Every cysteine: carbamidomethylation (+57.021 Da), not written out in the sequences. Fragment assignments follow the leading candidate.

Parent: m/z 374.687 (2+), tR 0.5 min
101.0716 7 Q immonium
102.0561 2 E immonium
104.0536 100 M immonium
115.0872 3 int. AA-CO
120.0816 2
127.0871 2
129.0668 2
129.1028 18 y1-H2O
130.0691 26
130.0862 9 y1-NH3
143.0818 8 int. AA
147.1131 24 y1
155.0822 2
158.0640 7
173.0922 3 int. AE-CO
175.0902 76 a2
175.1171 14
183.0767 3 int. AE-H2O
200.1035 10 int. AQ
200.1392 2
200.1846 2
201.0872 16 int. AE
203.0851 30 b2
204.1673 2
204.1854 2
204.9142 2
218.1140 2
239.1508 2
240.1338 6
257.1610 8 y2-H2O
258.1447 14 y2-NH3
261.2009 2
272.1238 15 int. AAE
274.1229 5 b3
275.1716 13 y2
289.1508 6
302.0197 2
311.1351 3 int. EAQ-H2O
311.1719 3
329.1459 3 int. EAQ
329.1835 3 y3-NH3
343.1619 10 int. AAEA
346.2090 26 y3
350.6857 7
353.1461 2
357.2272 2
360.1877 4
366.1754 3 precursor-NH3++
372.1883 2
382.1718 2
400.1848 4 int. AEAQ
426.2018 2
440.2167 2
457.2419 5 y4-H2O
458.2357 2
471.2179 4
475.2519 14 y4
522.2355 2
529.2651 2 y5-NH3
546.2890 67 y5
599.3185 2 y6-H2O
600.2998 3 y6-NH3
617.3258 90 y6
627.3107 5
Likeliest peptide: MAAEAQK (prob. 99%)
PTMs: none | Molecular formula: C30H53N9O11S | Explained intensity: 83% | Precursor neutral mass: 747.359 Da | Order not fixed by the main ion series: none

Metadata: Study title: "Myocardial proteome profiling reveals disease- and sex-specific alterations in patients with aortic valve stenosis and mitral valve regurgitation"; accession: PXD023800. The sample material stems from Homo sapiens. Experimental condition: run type: pooled QC; method: Q Exactive HF-X, label-free data-dependent acquisition, unfractionated. The digesting enzyme was trypsin. Ions fragmented via HCD.